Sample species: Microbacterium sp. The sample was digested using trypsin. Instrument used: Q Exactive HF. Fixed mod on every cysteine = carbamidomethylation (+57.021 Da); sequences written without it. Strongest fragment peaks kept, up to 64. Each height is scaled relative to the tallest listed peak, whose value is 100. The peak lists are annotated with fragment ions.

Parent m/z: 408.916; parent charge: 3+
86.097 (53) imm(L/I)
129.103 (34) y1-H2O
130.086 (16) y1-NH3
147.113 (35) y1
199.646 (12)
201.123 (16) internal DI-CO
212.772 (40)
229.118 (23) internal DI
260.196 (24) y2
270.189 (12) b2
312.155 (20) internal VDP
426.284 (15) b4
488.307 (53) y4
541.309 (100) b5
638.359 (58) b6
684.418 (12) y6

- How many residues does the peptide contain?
  11 amino acid residues.

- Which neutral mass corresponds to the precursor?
  The m/z less the proton mass (1.00728), all multiplied by 3, is 1223.726 Da.

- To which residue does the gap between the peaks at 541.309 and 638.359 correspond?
  The separation is 97.050, consistent with proline (P) at residue mass 97.053.

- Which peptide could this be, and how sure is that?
  IRGVDPVDIIK
Chance of being right: 99%

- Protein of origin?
  Thiamine pyrophosphate-dependent dehydrogenase E1 component subunit alpha (NMQ05_17420, A0ACD4B616, Microbacterium maritypicum), residues 103 to 113; number of other genes with the same peptide: 2.

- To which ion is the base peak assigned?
  m/z 541.309, ion b5, the first 5 residues (IRGVD), charge 1+.